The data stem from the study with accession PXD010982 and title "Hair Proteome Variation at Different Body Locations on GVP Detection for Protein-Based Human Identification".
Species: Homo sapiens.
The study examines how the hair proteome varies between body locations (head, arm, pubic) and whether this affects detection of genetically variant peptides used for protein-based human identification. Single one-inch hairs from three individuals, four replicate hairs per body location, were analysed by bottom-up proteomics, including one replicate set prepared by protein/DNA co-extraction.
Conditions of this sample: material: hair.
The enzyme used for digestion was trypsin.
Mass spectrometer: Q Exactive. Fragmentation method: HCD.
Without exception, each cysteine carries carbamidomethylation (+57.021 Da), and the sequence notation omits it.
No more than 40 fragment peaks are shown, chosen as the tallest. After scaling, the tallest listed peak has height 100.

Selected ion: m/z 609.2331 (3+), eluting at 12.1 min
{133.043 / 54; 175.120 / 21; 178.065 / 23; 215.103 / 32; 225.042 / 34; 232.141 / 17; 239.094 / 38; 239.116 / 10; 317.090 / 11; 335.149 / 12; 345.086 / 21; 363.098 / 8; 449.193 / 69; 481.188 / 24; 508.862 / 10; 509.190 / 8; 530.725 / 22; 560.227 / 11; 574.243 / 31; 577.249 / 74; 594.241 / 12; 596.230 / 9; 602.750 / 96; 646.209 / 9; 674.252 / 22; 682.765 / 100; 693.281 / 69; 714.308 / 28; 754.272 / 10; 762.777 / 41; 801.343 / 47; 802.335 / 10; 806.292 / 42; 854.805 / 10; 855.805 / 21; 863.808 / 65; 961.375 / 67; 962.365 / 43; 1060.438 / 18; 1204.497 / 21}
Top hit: VN[Deamidated]SCCGSVCSHQGCGR (99%)
Precursor error: +0.8 ppm | Matched intensity: 76% | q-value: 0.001
Peak labels:
| m/z | ion |
|---|---|
| 175.120 | y1 |
| 232.141 | y2 |
| 449.193 | y4 |
| 577.249 | y5 |
| 714.308 | y6 |
| 801.343 | y7 |
| 961.375 | y8 |
| 481.188 | y8^2 |
| 1060.438 | y9 |
| 530.725 | y9^2 |
| 574.243 | y10^2 |
| 1204.497 | y11 |
| 602.750 | y11^2 |
| 682.765 | y12^2 |
| 762.777 | y13^2 |
| 806.292 | y14^2 |
| 863.808 | y15^2 |
| 215.103 | b2 |
| 560.227 | y5-NH3 |
| 594.241 | y11-NH3^2 |
| 674.252 | y12-NH3^2 |
| 754.272 | y13-NH3^2 |
| 854.805 | y15-H2O^2 |
| 345.086 | internal N[Deamidated]SC-H2O |
| 363.098 | internal N[Deamidated]SC |
| 133.043 | C(cam) immonium |